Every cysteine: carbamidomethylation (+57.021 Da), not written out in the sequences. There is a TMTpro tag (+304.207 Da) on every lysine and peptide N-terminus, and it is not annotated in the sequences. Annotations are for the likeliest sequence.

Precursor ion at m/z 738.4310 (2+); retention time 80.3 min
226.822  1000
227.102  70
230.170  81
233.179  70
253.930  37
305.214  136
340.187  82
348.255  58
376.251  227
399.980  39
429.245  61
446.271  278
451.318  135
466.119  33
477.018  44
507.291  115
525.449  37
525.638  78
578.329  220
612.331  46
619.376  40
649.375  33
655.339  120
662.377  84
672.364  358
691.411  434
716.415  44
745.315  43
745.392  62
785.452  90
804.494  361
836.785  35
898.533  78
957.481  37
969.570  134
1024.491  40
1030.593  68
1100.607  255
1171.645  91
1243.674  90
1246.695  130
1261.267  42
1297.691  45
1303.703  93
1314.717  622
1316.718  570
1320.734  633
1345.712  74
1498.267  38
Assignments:
446.271  y4
672.364  y6
785.452  y7
898.533  y8
969.570  y9
1100.607  y10
376.251  b1
507.291  b2
578.329  b3
691.411  b4
804.494  b5
1030.593  b7
429.245  y4-NH3
655.339  y6-NH3
348.255  a1
340.187  IPE internal
305.214  cleaved tag
Top hit: AMALIPEIGTR - 0.99
Precursor error: -1.9 ppm; Intensity explained: 41%; Cleavages seen: 6 of 10; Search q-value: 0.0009; Species: Bdellovibrio bacteriovorus; Neutral mass: 1474.847 Da; Order not shown by the fragments: P6-E7, I8-R11

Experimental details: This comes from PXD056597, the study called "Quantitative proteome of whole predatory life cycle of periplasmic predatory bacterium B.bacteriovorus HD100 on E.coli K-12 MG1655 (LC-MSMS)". The sample was obtained from Bdellovibrio bacteriovorus HD100. Sample conditions: strain: HD100 and K-12 MG1655; material: cell pellet; genotype: wild type; medium: Ca/HEPES buffer. Enzyme: trypsin. Data were collected on Orbitrap Fusion Lumos.